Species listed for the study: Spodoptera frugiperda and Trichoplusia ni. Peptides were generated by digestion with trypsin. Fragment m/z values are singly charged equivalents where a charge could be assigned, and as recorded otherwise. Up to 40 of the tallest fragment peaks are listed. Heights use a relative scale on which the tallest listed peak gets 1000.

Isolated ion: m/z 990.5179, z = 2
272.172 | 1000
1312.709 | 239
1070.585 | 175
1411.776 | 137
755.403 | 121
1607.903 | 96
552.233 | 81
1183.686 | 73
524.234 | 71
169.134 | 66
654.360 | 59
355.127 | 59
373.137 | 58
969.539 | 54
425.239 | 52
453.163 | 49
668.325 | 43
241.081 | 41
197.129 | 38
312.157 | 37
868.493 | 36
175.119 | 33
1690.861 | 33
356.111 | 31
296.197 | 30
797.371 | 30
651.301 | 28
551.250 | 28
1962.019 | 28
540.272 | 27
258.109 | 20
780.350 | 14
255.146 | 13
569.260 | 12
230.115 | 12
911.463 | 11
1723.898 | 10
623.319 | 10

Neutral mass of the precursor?
1979.021 Da, i.e. (m/z − 1.00728) × 2.

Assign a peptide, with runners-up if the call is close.
QEDPVVEITTITGPIDPR
Estimated confidence: firm, 99%

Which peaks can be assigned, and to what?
{"169.134": "int. PV-CO", "175.119": "y_1", "197.129": "int. PV", "230.115": "a_2", "241.081": "b_2-NH3", "255.146": "y_2-NH3", "258.109": "b_2", "272.172": "y_2", "296.197": "int. PVV", "312.157": "int. DPV", "355.127": "b_3-H2O", "356.111": "b_3-NH3", "373.137": "b_3", "425.239": "int. PVVE", "453.163": "b_4-NH3", "551.250": "b_5-H2O", "552.233": "b_5-NH3", "569.260": "b_5", "651.301": "b_6-NH3", "654.360": "y_6", "668.325": "b_6", "755.403": "y_7", "780.350": "b_7-NH3", "797.371": "b_7", "868.493": "y_8", "969.539": "y_9", "1070.585": "y_10", "1183.686": "y_11", "1312.709": "y_12", "1411.776": "y_13", "1607.903": "y_15", "1690.861": "b_16-H2O"}

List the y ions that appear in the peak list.
y1, y2, y6, y7, y8, y9, y10, y11, y12, y13 and y15.

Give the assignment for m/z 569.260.
What appears at m/z 569.260 is b_5, namely the first 5 residues (QEDPV), charge 1+.

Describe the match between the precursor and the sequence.
Computed m/z 990.5178, giving +0.1 ppm error.

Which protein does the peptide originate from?
Protein 4.1 homolog isoform X1 (LOC113494423, A0A7E5VJS5, Trichoplusia ni), residues 2182 to 2199.